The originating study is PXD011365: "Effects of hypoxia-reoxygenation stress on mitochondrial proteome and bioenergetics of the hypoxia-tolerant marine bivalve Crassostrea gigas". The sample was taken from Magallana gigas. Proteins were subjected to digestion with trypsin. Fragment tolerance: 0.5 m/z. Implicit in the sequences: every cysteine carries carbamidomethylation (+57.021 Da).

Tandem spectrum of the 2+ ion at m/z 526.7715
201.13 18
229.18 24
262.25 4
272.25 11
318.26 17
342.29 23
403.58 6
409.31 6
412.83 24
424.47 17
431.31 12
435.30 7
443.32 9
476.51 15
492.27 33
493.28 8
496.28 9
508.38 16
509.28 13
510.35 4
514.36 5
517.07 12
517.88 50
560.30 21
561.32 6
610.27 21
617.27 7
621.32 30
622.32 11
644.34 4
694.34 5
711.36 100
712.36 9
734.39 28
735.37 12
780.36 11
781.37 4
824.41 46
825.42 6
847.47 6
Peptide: DLITNSFSR
Assignment confidence: firm
PTMs: none; Monoisotopic mass: 1051.5298 Da; Error: -1.3 ppm; Share of listed intensity explained: 54%; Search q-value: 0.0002
Ion assignments: 262.25 [y2]; 409.31 [y3]; 496.28 [y4]; 610.27 [y5]; 711.36 [y6]; 824.41 [y7]; 412.83 [y7++]; 229.18 [b2]; 342.29 [b3]; 443.32 [b4]; 644.34 [b6]; 694.34 [y6-NH3]; 201.13 [a2]; 517.88 [precursor-H2O++]; 712.36 [y6 M+1]; 825.42 [y7 M+1]